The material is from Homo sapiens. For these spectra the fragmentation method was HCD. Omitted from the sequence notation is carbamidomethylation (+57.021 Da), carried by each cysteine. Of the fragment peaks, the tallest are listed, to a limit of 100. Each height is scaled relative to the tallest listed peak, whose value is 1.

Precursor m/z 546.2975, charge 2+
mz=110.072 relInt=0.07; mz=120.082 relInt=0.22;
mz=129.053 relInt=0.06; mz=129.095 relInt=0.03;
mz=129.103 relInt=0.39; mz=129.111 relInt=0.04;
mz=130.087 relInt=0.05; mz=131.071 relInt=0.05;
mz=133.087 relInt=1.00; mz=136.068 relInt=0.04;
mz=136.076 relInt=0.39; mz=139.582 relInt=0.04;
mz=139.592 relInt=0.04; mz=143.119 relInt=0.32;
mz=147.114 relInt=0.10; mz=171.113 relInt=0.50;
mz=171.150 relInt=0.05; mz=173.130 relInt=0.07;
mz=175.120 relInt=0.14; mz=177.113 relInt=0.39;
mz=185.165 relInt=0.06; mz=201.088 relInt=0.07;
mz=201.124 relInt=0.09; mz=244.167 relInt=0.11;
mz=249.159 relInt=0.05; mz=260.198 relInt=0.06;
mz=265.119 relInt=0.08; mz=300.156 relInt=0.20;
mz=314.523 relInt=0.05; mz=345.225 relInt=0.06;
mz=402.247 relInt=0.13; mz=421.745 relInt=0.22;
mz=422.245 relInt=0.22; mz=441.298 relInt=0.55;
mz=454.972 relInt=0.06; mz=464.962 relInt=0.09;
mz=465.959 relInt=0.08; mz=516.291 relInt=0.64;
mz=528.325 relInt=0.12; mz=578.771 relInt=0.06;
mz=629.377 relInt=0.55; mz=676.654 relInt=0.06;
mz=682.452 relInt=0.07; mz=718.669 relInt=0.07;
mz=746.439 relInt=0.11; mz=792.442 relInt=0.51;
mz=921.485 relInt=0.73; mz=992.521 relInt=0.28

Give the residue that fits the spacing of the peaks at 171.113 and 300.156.
The match is glutamate (E): gap 129.043, residue mass 129.043.

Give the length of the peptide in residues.
It has 10 residues.

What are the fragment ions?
[(136.076, "Y immonium"), (143.119, "a2"), (171.113, "b2"), (175.120, "y1"), (201.088, "internal AE"), (300.156, "b3"), (345.225, "y3"), (402.247, "y4"), (516.291, "y5"), (629.377, "y6"), (792.442, "y7"), (921.485, "y8"), (992.521, "y9")]

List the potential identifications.
  VAEYLNGAVR (prob. 0.99)

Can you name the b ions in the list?
b2 and b3.

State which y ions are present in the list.
y1, y3, y4, y5, y6, y7, y8 and y9.